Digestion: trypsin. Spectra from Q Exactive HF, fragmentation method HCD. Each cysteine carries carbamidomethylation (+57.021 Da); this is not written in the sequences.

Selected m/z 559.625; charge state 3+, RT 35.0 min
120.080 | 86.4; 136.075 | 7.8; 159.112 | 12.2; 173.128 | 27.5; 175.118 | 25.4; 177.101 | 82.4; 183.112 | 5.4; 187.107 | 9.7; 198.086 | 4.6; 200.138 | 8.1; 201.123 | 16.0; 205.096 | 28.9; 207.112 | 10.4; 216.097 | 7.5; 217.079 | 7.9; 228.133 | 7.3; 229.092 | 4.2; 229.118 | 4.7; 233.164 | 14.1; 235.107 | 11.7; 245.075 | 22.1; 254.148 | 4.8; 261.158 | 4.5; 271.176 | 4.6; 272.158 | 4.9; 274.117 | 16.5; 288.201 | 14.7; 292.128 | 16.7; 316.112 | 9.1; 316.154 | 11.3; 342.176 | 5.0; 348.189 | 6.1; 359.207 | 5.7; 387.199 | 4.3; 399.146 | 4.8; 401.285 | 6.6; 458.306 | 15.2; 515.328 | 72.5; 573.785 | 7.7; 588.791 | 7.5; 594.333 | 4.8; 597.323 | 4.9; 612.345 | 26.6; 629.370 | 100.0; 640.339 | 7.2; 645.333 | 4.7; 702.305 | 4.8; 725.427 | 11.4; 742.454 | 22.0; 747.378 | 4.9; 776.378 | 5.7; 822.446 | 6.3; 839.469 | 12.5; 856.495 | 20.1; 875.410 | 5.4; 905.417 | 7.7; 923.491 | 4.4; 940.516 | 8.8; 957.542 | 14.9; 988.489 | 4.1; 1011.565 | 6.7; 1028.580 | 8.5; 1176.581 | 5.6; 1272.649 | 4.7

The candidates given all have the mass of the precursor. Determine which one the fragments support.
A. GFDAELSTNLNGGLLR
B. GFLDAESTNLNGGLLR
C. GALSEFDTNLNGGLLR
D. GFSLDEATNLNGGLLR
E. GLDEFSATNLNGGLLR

Result: D, GFSLDEATNLNGGLLR. Matched b and y ions per candidate: 10 for A, 10 for B, 9 for C, 13 for D and 10 for E.

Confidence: 99%
Fragment ions: 120.080 immonium F; 173.128 int. SL-CO; 175.118 y1; 177.101 a2; 183.112 int. SL-H2O; 198.086 int. TN-H2O; 200.138 int. NL-CO; 201.123 int. SL; 205.096 b2; 207.112 int. FS-CO; 216.097 int. TN; 217.079 int. DE-CO; 228.133 int. NL; 229.092 int. NGG; 229.118 int. LD; 235.107 int. FS; 245.075 int. DE; 271.176 y2-NH3; 274.117 b3-H2O; 288.201 y2; 292.128 b3; 316.112 int. DEA; 342.176 int. NLN; 348.189 int. FSL; 387.199 b4-H2O; 401.285 y3; 458.306 y4; 515.328 y5; 612.345 y6-NH3; 629.370 y6; 702.305 b7-H2O; 725.427 y7-NH3; 742.454 y7; 839.469 y8-NH3; 856.495 y8; 940.516 y9-NH3; 957.542 y9; 1028.580 y10; 1272.649 y12